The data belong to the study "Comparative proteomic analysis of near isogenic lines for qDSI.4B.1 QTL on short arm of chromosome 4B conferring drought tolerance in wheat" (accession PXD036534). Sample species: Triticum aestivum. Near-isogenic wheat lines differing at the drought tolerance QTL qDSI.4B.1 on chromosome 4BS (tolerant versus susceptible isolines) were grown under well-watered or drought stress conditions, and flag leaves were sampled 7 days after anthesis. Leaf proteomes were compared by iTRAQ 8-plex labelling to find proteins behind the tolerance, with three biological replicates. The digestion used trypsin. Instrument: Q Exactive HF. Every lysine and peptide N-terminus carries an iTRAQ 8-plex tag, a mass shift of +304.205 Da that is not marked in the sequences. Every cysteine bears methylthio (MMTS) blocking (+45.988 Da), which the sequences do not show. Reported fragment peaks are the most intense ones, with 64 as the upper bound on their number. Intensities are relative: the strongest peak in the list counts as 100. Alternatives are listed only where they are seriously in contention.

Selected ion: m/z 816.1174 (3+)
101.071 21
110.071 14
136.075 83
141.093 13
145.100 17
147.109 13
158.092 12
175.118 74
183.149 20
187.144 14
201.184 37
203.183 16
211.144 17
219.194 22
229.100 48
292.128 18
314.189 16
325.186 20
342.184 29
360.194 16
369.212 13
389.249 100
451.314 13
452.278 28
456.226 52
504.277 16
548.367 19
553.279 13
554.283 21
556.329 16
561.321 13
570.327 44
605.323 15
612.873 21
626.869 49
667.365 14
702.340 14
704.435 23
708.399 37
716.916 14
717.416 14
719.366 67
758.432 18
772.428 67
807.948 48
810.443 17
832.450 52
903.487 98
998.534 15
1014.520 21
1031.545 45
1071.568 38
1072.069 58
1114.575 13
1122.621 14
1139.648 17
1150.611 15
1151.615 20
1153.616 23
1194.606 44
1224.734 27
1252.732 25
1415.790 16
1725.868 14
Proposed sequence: FLRPYGTIYQAINTDTLR
How sure: 0.99
Molecular formula: C105[13C]7H176N29[15N]O31
Theoretical neutral mass: 2445.3323 Da
Intensity explained: 66%
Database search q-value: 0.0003
Order taken from the database: L2-R3, P4-T7, T16-L17
Explained peaks:
101.071 21 Q immonium
110.071 14 ?
136.075 83 Y immonium
141.093 13 ?
145.100 17 ?
147.109 13 ?
158.092 12 y1-NH3
175.118 74 y1
183.149 20 ?
187.144 14 ?
201.184 37 ?
203.183 16 ?
211.144 17 ?
219.194 22 ?
229.100 48 ?
292.128 18 internal-YQ
314.189 16 ?
325.186 20 ?
342.184 29 ?
360.194 16 ?
369.212 13 ?
389.249 100 y3
451.314 13 ?
452.278 28 b1
456.226 52 ?
504.277 16 y4
548.367 19 ?
553.279 13 ?
554.283 21 ?
556.329 16 ?
561.321 13 b7-H2O++
570.327 44 b7++
605.323 15 y5
612.873 21 ?
626.869 49 b8++
667.365 14 ?
702.340 14 y6-NH3
704.435 23 b3-NH3
708.399 37 b9++
716.916 14 ?
717.416 14 ?
719.366 67 y6
758.432 18 ?
772.428 67 b10++
807.948 48 b11++
810.443 17 precursor-NH3+++
832.450 52 y7
903.487 98 y8
998.534 15 ?
1014.520 21 y9-NH3
1031.545 45 y9
1071.568 38 b16-NH3++
1072.069 58 b16-NH3++ isotope
1114.575 13 ?
1122.621 14 b7-NH3
1139.648 17 b7
1150.611 15 ?
1151.615 20 ?
1153.616 23 ?
1194.606 44 y10
1224.734 27 a8
1252.732 25 b8
1415.790 16 b9
1725.868 14 y15